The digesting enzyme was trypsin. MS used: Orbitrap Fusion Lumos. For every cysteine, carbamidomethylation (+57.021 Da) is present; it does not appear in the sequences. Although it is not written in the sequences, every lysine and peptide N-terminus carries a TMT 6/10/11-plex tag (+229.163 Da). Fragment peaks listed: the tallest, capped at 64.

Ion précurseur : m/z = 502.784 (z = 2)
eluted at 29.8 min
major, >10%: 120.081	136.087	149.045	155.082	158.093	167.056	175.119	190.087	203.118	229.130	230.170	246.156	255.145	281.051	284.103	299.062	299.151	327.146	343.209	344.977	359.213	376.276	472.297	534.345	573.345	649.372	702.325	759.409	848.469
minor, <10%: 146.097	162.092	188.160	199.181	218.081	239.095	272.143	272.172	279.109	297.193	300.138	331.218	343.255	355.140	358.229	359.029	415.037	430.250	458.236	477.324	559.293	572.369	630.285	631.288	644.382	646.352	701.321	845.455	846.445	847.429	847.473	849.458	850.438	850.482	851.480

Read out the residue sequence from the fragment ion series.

The 2+ precursor at m/z 502.784 corresponds to a neutral mass of 1003.553 Da.

y series read C-terminus first; origin at water plus a proton (19.018):
y1 175.119: +156.101 = R
y2 246.156: +71.037 = A
y? 646.352: +400.196 = a stretch of undetermined residues
Intact peptide (MH+) less the final y ion: 358.21 = E with the terminal +229.16

b series (read from the N-terminus; start 1.007, a proton):
b1 359.213: +358.206 = E with the terminal +229.16
b2 472.297: +113.084 = L/I
b3 573.345: +101.048 = T
b4 644.382: +71.037 = A
b5 759.409: +115.027 = D
Last b -> MH+ - H2O (whole peptide): 227.14 = a mass that would fit A + R, or L/I + N, or Q + V

Sequence matched: ELTADAR (theoretical mass 1003.550 Da). Caveat: nothing in these steps tells L from I.

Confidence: near certain
Fragment matches: y1-NH3 158.093, y1 175.119, y2-NH3 229.130, tag ion 230.170, y2 246.156, a1 331.218, b1 359.213, b2 472.297, b3 573.345, b4 644.382, y6 646.352, b5 759.409